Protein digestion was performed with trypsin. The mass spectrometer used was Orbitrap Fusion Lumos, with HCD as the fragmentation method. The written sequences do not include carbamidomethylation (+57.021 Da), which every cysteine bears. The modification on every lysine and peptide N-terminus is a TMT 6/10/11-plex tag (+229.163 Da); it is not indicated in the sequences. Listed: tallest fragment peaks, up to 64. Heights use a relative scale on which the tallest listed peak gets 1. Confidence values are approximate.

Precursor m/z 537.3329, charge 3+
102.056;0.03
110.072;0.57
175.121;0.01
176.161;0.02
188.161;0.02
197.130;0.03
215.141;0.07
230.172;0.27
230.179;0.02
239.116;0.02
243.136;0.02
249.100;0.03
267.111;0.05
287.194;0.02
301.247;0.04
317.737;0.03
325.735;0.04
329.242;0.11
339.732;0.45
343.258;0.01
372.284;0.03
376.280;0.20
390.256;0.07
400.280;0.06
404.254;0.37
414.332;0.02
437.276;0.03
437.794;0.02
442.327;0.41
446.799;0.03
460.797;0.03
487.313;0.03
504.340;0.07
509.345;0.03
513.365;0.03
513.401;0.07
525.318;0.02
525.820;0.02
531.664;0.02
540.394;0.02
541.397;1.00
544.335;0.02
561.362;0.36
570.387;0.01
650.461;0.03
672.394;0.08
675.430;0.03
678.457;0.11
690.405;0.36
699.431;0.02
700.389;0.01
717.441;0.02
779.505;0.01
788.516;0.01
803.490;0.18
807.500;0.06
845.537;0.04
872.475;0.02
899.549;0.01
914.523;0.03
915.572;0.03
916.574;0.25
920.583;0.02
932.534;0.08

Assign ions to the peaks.
102.056 is imm E, 110.072 is imm H, 215.141 is int(EI-28), 230.172 is tag ion, 239.116 is int(HE-28), 243.136 is int(EI), 249.100 is int(HE-18), 267.111 is int(HE), 301.247 is a1, 329.242 is b1, 339.732 is b4(2+), 376.280 is y1, 404.254 is b5(2+), 414.332 is a2, 442.327 is b2, 460.797 is b6(2+), 487.313 is y2-17, 504.340 is y2, 513.401 is a3, 525.318 is b7(2+), 525.820 is b7(2+) isotope, 541.397 is b3, 544.335 is y3-17, 561.362 is y3, 650.461 is a4, 672.394 is y4-18, 678.457 is b4, 690.405 is y4, 779.505 is a5, 803.490 is y5, 807.500 is b5, 914.523 is y6-18, 920.583 is b6, 932.534 is y6

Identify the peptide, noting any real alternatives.
VLVHEIEGQK
Confidence in the match: near certain
Competing matches: -

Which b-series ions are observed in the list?
b1, b2, b3, b4, b5, b6 and b7.